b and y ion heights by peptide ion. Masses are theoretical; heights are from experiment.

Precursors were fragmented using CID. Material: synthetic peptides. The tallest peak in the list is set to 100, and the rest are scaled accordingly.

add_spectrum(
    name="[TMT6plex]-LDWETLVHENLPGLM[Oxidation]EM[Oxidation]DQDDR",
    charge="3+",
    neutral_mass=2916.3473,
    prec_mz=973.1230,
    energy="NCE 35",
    mz=[290.146, 343.254, 458.281, 533.231, 592.732, 612.335, 621.242, 644.361, 648.258, 669.769, 676.856, 726.311, 733.878, 773.403, 783.332, 790.420, 795.294, 838.946, 847.853, 867.457, 874.451, 916.383, 924.336, 987.535, 997.516, 1022.459, 1062.038, 1071.372, 1072.983, 1086.603, 1135.555, 1137.504, 1184.456, 1193.069, 1223.662, 1230.544, 1241.477, 1257.098, 1288.057, 1314.612, 1338.530, 1352.705, 1372.125, 1451.614, 1466.748, 1565.657, 1579.832, 1694.700],
    rel=[2, 4, 10, 6, 1, 18, 1, 2, 4, 12, 27, 5, 90, 10, 2, 100, 6, 5, 2, 11, 10, 16, 12, 19, 4, 2, 5, 5, 5, 46, 2, 1, 5, 7, 6, 5, 6, 5, 2, 11, 52, 2, 6, 4, 2, 4, 7, 2],
    annotation=["y2+", "b1+", "b2+", "y4+", "y9++", "b8++", "y10++", "b3+", "y5+", "y11++", "b9++", "y12++", "b10++", "b4+", "y13++", "b11++", "y6+", "b12++", "y14++", "b13++", "b5+", "y15++", "y7+", "b6+", "b15++", "y17++", "b16++", "y8+", "y18++", "b7+", "b17++", "y19++", "y9+", "b18++", "b8+", "y20++", "y10+", "b19++", "y21++", "b20++", "y11+", "b9+", "b21++", "y12+", "b10+", "y13+", "b11+", "y14+"]
)

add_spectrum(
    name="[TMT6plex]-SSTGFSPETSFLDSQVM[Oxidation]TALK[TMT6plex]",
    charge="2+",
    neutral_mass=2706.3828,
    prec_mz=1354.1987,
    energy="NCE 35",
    mz=[376.276, 404.234, 489.360, 505.282, 560.397, 562.303, 661.445, 709.372, 796.404, 808.480, 843.453, 893.457, 907.548, 956.500, 1000.016, 1022.499, 1035.607, 1122.639, 1123.547, 1196.101, 1210.579, 1237.666, 1357.647, 1470.731, 1497.818, 1584.850, 1585.758, 1672.790, 1685.898, 1800.849, 1814.941, 1899.917, 1911.994, 1999.026],
    rel=[2, 1, 10, 6, 13, 13, 15, 31, 49, 7, 12, 2, 5, 3, 1, 29, 5, 52, 32, 4, 15, 15, 7, 20, 7, 13, 100, 6, 10, 11, 2, 15, 17, 6],
    annotation=["y1+", "b2+", "y2+", "b3+", "y3+", "b4+", "y4+", "b5+", "b6+", "y5+", "y13++", "b7+", "y6+", "y15++", "y16++", "b8+", "y7+", "y8+", "b9+", "y20++", "b10+", "y9+", "b11+", "b12+", "y11+", "y12+", "b13+", "b14+", "y13+", "b15+", "y14+", "b16+", "y15+", "y16+"]
)

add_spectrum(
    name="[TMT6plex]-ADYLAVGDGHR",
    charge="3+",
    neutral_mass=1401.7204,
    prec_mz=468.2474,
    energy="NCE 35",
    mz=[156.593, 175.119, 185.103, 242.617, 271.128, 312.178, 320.662, 356.180, 369.199, 412.722, 416.234, 484.226, 494.254, 541.248, 579.298, 614.812, 640.316, 692.382, 711.353, 763.419, 862.487],
    rel=[1, 3, 3, 2, 9, 4, 23, 15, 15, 1, 3, 15, 2, 100, 28, 5, 29, 37, 15, 66, 3],
    annotation=["y2++", "y1+", "y3++", "y4++", "y5++", "y2+", "y6++", "y7++", "y3+", "y8++", "b2+", "y4+", "y9++", "y5+", "b3+", "b10++", "y6+", "b4+", "y7+", "b5+", "b6+"]
)

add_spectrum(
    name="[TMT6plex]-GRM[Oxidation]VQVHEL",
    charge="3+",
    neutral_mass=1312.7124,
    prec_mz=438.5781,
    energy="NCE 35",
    mz=[132.102, 222.150, 261.145, 287.192, 398.203, 409.231, 458.765, 514.271, 527.295, 591.816, 916.524],
    rel=[1, 1, 3, 1, 3, 4, 13, 6, 100, 23, 1],
    annotation=["y1+", "b2++", "y2+", "b1+", "y3+", "b5++", "b6++", "y8++", "b7++", "b8++", "b6+"]
)

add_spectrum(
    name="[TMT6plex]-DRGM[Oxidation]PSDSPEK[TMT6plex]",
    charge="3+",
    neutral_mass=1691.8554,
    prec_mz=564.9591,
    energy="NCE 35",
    mz=[301.689, 376.276, 502.737, 505.318, 546.253, 602.371, 689.403],
    rel=[8, 8, 83, 8, 17, 25, 100],
    annotation=["y3++", "y1+", "b7++", "y2+", "b8++", "y3+", "y4+"]
)

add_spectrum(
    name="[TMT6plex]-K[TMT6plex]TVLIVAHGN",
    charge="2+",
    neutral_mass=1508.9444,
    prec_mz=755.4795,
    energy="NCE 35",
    mz=[327.141, 398.178, 497.247, 507.360, 556.894, 587.428, 592.413, 610.331, 660.942, 688.476, 689.453, 723.415, 900.628, 923.531, 1013.712, 1112.781, 1183.818],
    rel=[5, 5, 11, 16, 26, 11, 42, 11, 47, 16, 100, 58, 11, 5, 26, 21, 26],
    annotation=["y3+", "y4+", "y5+", "b5++", "b6++", "b1+", "b7++", "y6+", "b8++", "b2+", "b9++", "y7+", "b4+", "y9+", "b5+", "b6+", "b7+"]
)

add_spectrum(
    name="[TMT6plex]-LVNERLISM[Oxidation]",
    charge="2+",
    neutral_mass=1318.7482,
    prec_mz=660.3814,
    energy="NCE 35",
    mz=[253.085, 343.254, 366.169, 382.702, 421.258, 442.323, 477.800, 479.253, 489.258, 534.342, 556.366, 577.858, 635.354, 685.408, 764.397, 841.509, 878.440, 954.593, 977.508, 1067.677, 1154.709],
    rel=[15, 48, 2, 2, 49, 31, 23, 5, 3, 72, 34, 100, 31, 49, 7, 8, 25, 7, 44, 15, 10],
    annotation=["y2+", "b1+", "y3+", "y6++", "b5++", "b2+", "b6++", "y4+", "y8++", "b7++", "b3+", "b8++", "y5+", "b4+", "y6+", "b5+", "y7+", "b6+", "y8+", "b7+", "b8+"]
)

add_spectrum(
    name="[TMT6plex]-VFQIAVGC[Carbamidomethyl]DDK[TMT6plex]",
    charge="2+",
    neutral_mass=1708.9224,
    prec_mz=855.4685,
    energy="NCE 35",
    mz=[329.239, 376.276, 476.307, 491.303, 604.366, 606.330, 717.450, 766.360, 788.487, 823.382, 887.555, 922.450, 944.577, 993.487, 1104.607, 1106.571, 1219.634, 1234.630, 1334.661, 1381.698],
    rel=[20, 48, 17, 31, 61, 6, 53, 13, 66, 100, 54, 44, 11, 71, 4, 33, 44, 10, 51, 37],
    annotation=["b1+", "y1+", "b2+", "y2+", "b3+", "y3+", "b4+", "y4+", "b5+", "y5+", "b6+", "y6+", "b7+", "y7+", "b8+", "y8+", "b9+", "y9+", "b10+", "y10+"]
)

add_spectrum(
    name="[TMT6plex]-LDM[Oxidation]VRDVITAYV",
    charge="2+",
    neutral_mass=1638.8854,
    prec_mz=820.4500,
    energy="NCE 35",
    mz=[281.150, 343.254, 458.281, 488.260, 537.794, 594.336, 605.317, 644.860, 649.326, 680.379, 704.385, 761.910, 936.515, 975.513, 1035.583, 1182.619, 1187.666, 1297.646, 1359.750],
    rel=[5, 7, 32, 14, 5, 11, 5, 20, 16, 68, 5, 100, 5, 7, 5, 14, 7, 5, 7],
    annotation=["y2+", "b1+", "b2+", "b6++", "b7++", "b8++", "b3+", "b9++", "y11++", "b10++", "b4+", "b11++", "y8+", "b6+", "y9+", "y10+", "b8+", "y11+", "b10+"]
)

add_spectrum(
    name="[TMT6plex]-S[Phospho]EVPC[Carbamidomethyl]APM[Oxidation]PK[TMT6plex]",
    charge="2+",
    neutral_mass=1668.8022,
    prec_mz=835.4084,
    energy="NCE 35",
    mz=[376.276, 397.169, 473.328, 474.746, 523.272, 526.211, 572.806, 620.364, 625.280, 717.417, 722.332, 788.454, 882.363, 948.484, 953.400, 1045.537, 1144.606, 1197.488, 1273.648],
    rel=[3, 6, 30, 5, 3, 7, 2, 1, 84, 29, 2, 17, 8, 2, 19, 100, 8, 11, 7],
    annotation=["y1+", "b1+", "y2+", "y6++", "y7++", "b2+", "y8++", "y3+", "b3+", "y4+", "b4+", "y5+", "b5+", "y6+", "b6+", "y7+", "y8+", "b8+", "y9+"]
)

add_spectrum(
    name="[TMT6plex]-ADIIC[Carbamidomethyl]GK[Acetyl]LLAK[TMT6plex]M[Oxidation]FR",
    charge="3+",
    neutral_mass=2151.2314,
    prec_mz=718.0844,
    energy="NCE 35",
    mz=[301.207, 322.187, 413.744, 416.234, 449.263, 469.223, 505.805, 515.284, 529.318, 562.347, 571.826, 628.368, 642.402, 647.399, 663.886, 675.910, 755.925, 802.433, 812.467, 826.481, 842.515, 859.455, 869.009, 897.518, 916.033, 926.523, 989.567, 1010.602, 1029.560, 1123.686, 1142.644, 1255.728, 1326.765, 1350.813],
    rel=[16, 8, 3, 95, 4, 5, 7, 24, 30, 8, 9, 4, 33, 3, 4, 9, 8, 18, 20, 6, 61, 14, 100, 14, 17, 28, 30, 11, 35, 6, 19, 7, 4, 1],
    annotation=["b1+", "y2+", "y4++", "b2+", "y5++", "y3+", "y6++", "b7++", "b3+", "y7++", "b8++", "b9++", "b4+", "y8++", "b10++", "y9++", "y10++", "b5+", "y11++", "y4+", "b11++", "b6+", "y12++", "y5+", "b12++", "y13++", "b13++", "y6+", "b7+", "y7+", "b8+", "b9+", "b10+", "y9+"]
)

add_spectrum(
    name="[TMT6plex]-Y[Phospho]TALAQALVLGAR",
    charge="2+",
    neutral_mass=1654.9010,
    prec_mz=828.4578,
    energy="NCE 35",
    mz=[246.156, 303.178, 414.259, 416.262, 473.200, 506.319, 515.330, 574.248, 592.362, 628.414, 645.285, 699.451, 758.369, 829.406, 898.547, 957.464, 1011.631, 1028.502, 1082.668, 1141.586, 1183.716, 1240.654, 1353.738, 1410.760, 1481.797],
    rel=[1, 11, 2, 31, 32, 5, 52, 21, 1, 27, 44, 41, 100, 8, 76, 42, 45, 42, 41, 38, 53, 41, 19, 6, 13],
    annotation=["y2+", "y3+", "y8++", "y4+", "b1+", "y10++", "y5+", "b2+", "y12++", "y6+", "b3+", "y7+", "b4+", "b5+", "y9+", "b6+", "y10+", "b7+", "y11+", "b8+", "y12+", "b9+", "b10+", "b11+", "b12+"]
)

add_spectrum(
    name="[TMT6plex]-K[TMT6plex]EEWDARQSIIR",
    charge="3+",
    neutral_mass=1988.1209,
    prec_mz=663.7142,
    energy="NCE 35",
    mz=[288.203, 294.218, 358.739, 386.743, 401.287, 422.262, 423.260, 479.775, 488.319, 516.300, 572.815, 573.813, 587.428, 609.332, 616.378, 637.336, 687.383, 701.857, 716.471, 751.412, 772.479, 794.928, 843.516, 845.513, 851.470, 908.012, 1031.593, 1146.620],
    rel=[3, 3, 3, 3, 3, 100, 8, 4, 5, 4, 23, 13, 9, 8, 9, 27, 5, 3, 10, 3, 1, 3, 5, 12, 14, 44, 1, 36],
    annotation=["y2+", "b1++", "b2++", "y6++", "y3+", "y7++", "b3++", "y8++", "y4+", "b4++", "y9++", "b5++", "b1+", "b6++", "y5+", "y10++", "b7++", "y11++", "b2+", "b8++", "y6+", "b9++", "y7+", "b3+", "b10++", "b11++", "b4+", "b5+"]
)